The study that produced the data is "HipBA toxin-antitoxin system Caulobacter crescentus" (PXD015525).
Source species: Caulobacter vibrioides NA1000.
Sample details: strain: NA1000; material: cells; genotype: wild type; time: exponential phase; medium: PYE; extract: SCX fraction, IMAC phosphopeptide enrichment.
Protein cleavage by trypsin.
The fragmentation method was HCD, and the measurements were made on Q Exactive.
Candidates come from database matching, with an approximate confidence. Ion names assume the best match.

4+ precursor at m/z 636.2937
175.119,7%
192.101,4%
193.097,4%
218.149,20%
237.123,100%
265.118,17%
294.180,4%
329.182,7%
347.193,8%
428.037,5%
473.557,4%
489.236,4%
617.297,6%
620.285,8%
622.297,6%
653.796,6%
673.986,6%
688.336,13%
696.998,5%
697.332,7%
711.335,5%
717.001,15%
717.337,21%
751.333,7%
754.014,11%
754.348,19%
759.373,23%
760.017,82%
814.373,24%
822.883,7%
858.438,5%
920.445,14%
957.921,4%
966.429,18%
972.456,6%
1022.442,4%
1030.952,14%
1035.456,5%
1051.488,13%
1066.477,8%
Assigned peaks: 218.149 = y2 +AK, 347.193 = y3 +E, 620.285 = y6 +SAD, 751.333 = y7 +M, 1035.456 = y9 +HF, 653.796 = y11++ +RD, 673.986 = y17+++, 717.001 = y18+++ +E, 760.017 = y19+++ +E, 814.373 = y20+++ +Y, 265.118 = b2 +TY, 754.348 = b12++, 822.883 = b13++ +H, 329.182 = y3-H2O, 1066.477 = y18-NH3++, 237.123 = a2, 717.337 = y18+++ 13C
Candidate sequences: {"TYEEVERTLDRDHFMSADEAK": 0.99}
Calculated monoisotopic mass: 2541.1442 Da
Mass error: +0.6 ppm
Matched intensity: 66%
Backbone bonds with an ion: 11 of 20
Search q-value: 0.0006
From protein: ATP-dependent Clp protease proteolytic subunit (clpP, B8GX16)
Protein positions: 169-189
Residues whose order the peaks leave open: V5-D10, R11-D12, S16-D18, A20-K21